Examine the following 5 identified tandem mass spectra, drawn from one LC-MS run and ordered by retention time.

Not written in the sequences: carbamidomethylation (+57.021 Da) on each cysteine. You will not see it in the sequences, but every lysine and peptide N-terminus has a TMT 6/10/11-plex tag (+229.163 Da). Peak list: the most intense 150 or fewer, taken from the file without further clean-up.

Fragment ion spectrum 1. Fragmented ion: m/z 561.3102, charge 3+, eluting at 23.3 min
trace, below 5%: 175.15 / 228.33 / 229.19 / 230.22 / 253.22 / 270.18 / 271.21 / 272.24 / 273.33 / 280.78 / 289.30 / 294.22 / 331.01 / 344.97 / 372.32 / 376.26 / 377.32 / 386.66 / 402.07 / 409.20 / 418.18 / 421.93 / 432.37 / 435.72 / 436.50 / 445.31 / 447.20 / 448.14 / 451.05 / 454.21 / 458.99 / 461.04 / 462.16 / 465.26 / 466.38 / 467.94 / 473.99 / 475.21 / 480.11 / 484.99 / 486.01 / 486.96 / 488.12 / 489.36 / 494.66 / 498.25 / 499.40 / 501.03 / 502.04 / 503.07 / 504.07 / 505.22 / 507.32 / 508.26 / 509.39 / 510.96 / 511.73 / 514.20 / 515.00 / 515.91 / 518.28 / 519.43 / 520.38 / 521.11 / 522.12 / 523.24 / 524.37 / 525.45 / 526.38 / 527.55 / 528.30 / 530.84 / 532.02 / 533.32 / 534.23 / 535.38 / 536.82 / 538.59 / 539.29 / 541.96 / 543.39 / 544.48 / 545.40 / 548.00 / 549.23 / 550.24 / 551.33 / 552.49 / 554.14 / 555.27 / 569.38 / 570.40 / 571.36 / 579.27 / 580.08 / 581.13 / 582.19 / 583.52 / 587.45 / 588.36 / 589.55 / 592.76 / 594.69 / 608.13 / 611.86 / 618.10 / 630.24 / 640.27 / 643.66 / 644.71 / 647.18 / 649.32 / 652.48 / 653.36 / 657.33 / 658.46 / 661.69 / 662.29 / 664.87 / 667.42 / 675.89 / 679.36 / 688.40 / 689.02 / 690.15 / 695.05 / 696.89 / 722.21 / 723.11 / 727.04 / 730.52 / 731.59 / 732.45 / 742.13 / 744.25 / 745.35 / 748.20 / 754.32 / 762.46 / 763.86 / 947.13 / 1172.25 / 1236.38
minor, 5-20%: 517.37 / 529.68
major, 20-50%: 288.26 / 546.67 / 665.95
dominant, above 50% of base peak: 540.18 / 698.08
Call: KTM(ox)VCAGGDIR (probable, 90%)
Mass error: +1.8 ppm
Share of listed intensity explained: 39%
From protein: Chymotrypsin-like elastase family member 3B (CELA3B, P08861)
Assignments: 288.26: y2+; 517.37: y5+; 518.28: y5+ 13C; 548.00: b5++; 698.08: b9++

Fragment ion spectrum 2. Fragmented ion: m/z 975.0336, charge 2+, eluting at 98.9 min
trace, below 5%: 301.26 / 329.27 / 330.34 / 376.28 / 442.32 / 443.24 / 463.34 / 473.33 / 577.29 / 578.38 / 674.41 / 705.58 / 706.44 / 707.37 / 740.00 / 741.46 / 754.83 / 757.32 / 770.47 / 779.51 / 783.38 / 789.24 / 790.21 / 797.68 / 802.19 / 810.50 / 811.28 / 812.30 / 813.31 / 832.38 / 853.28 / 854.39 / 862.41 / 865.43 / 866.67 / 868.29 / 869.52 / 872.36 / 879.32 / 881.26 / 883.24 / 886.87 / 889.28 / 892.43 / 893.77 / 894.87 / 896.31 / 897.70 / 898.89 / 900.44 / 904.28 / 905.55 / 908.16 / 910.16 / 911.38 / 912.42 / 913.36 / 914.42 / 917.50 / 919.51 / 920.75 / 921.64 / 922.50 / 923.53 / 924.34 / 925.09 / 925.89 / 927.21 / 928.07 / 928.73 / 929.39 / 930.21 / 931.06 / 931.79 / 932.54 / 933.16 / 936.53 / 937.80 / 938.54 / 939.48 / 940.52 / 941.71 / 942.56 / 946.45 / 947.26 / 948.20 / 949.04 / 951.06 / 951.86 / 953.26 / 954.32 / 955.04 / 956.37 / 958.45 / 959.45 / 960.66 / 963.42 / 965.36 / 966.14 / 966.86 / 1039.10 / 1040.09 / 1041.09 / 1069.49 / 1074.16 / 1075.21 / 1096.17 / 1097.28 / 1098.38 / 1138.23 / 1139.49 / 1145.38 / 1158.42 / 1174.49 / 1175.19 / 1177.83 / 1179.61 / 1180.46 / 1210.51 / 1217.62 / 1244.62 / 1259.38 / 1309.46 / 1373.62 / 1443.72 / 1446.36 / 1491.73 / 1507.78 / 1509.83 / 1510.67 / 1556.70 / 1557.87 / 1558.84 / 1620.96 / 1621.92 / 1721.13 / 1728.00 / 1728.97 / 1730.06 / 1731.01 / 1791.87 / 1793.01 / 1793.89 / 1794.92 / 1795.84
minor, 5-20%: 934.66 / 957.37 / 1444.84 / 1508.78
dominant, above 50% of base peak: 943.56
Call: VLPSNAVWM(ox)ENSK (probable, 90%)
Mass error: +1.7 ppm
Share of listed intensity explained: 3%
From protein: Acyl-coenzyme A thioesterase 9, mitochondrial (ACOT9, Q9Y305)
Assignments: 442.32: b2+; 443.24: b2+ 13C; 811.28: b6+; 812.30: b6+ 13C

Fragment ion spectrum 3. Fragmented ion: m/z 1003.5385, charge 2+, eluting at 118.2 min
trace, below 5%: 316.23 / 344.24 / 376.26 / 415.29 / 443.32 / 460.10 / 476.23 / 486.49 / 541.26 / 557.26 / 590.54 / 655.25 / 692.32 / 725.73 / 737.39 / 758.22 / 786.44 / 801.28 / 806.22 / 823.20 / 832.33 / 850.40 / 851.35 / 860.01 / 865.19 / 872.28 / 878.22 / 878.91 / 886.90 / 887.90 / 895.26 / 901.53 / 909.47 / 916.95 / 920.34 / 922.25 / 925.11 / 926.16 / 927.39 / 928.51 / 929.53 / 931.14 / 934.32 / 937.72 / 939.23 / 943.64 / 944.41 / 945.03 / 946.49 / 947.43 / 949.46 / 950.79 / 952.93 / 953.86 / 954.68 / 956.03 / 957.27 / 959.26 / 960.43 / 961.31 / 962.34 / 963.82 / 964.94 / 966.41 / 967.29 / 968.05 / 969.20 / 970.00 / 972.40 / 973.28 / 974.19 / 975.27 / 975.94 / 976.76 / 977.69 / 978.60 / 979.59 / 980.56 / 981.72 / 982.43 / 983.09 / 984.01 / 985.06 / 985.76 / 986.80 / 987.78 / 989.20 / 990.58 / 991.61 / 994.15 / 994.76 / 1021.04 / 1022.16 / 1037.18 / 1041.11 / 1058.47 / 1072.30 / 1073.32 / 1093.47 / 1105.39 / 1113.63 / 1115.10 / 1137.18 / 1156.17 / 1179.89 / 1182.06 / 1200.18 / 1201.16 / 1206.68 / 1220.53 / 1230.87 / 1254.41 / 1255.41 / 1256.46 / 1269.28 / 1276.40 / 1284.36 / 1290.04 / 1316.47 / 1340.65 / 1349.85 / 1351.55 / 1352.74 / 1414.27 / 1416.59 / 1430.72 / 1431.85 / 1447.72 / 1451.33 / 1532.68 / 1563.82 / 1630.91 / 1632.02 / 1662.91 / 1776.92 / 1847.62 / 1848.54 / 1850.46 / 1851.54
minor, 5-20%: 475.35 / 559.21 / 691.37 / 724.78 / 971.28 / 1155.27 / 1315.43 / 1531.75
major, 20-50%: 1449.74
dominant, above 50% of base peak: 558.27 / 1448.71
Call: NVDPPVWYDTDVK (secure, 99%)
Mass error: +3.1 ppm
Share of listed intensity explained: 62%
From protein: Protein HID1 (HID1, Q8IV36)
Assignments: 344.24: b1+; 376.26: y1+; 415.29: a2+; 443.32: b2+; 475.35: y2+; 476.23: y2+ 13C; 541.26: b3-NH3+; 558.27: b3+; 559.21: b3+ 13C; 691.37: y4+; 692.32: y4+ 13C; 724.78: y10++; 806.22: y5+; 851.35: b6+; 1254.41: y8+; 1255.41: y8+ 13C; 1315.43: b9+; 1316.47: b9+ 13C; 1430.72: y10-H2O+; 1431.85: y10-H2O+ 13C; 1448.71: y10+; 1449.74: y10+ 13C; 1531.75: b11+; 1532.68: b11+ 13C; 1563.82: y11+

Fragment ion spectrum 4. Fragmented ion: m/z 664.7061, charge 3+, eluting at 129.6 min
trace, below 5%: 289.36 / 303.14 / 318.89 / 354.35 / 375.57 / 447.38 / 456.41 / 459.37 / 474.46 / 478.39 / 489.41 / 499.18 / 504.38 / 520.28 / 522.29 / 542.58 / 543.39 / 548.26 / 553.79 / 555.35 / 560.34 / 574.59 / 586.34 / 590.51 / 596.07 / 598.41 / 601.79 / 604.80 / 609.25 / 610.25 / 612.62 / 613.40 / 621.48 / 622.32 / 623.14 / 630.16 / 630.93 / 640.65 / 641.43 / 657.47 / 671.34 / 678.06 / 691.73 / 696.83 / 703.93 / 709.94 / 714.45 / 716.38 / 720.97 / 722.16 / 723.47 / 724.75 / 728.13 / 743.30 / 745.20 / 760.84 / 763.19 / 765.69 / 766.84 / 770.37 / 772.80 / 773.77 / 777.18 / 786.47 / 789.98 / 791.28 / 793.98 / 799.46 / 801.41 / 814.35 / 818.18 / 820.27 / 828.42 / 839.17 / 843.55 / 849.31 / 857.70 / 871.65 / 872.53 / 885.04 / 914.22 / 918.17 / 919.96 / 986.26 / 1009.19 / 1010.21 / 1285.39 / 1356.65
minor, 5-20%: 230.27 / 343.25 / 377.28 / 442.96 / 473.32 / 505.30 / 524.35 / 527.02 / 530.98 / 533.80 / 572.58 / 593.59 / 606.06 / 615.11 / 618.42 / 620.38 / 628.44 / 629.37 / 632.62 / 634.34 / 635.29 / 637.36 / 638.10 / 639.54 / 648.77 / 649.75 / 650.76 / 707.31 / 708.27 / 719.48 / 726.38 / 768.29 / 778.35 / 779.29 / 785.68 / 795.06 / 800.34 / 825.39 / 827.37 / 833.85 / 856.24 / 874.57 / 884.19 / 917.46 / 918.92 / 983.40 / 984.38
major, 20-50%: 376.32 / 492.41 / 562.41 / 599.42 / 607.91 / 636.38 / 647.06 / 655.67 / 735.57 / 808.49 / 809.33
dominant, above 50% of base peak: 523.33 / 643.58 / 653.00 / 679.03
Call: ELANLGGVCAAALM(ox)K (secure, 99%)
Mass error: +0.8 ppm
Share of listed intensity explained: 40%
From protein: E3 ubiquitin-protein ligase MYCBP2 (MYCBP2, O75592)
Assignments: 376.32: y1+; 377.28: y1+ 13C; 442.96: b7++; 492.41: b8++; 505.30: y7++ or y2-H2O+; 523.33: y2+; 524.35: y2+ 13C; 543.39: b3+; 572.58: b9++; 607.91: b10++; 634.34: b11-H2O++; 636.38: y3+; 637.36: y3+ 13C; 643.58: b11++; 657.47: b4+; 679.03: b12++; 707.31: y4+; 708.27: y4+ 13C; 735.57: b13++; 770.37: b5+; 778.35: y5+; 779.29: y5+ 13C; 983.40: b8+; 984.38: b8+ 13C; 1356.65: b12+

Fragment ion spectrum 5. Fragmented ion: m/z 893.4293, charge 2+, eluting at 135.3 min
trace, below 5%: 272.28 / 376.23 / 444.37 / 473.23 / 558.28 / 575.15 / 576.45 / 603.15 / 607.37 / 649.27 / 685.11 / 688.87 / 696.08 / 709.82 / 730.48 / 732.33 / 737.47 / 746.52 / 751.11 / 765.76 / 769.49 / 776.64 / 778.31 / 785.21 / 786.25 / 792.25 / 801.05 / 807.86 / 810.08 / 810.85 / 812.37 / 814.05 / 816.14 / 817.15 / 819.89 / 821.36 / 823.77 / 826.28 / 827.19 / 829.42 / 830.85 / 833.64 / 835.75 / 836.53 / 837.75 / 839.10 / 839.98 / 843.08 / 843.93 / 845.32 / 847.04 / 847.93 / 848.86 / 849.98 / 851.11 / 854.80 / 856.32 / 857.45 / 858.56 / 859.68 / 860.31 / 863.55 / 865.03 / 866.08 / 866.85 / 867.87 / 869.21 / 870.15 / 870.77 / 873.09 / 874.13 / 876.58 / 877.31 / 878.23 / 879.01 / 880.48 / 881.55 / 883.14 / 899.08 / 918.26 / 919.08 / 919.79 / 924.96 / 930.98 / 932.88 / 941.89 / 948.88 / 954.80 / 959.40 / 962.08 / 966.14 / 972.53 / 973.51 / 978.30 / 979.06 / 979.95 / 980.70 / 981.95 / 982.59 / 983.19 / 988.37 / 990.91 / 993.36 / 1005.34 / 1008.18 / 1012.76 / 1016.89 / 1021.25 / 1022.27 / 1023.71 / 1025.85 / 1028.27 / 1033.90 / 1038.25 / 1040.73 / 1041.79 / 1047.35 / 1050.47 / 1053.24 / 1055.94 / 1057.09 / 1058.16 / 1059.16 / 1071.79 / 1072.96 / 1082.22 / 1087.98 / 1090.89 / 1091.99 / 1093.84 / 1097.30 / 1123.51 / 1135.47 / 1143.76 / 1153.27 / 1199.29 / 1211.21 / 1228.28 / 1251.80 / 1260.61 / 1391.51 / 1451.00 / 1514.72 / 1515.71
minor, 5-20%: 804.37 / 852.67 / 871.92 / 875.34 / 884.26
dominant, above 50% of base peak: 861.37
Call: TLNMDM(ox)FTWEPR (probable, 90%)
Mass error: +0.7 ppm
Share of listed intensity explained: 6%
From protein: EGF-like repeat and discoidin I-like domain-containing protein 3 (EDIL3, O43854)
Assignments: 804.37: b5+; 884.26: precursor-H2O++; 1514.72: b10+; 1515.71: b10+ 13C

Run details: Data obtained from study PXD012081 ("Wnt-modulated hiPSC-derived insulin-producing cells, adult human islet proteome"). The material is from Homo sapiens. Conditions of this sample: run type: fraction series; material: hiPSC-derived pancreatic endocrine cells and adult pancreatic islets (mixed in TMT pool); extract: basic pH reversed-phase peptide fraction. The sample was digested using trypsin. Run on Orbitrap Fusion, fragmented with CID. Expect fragment mass errors of up to 0.5 m/z.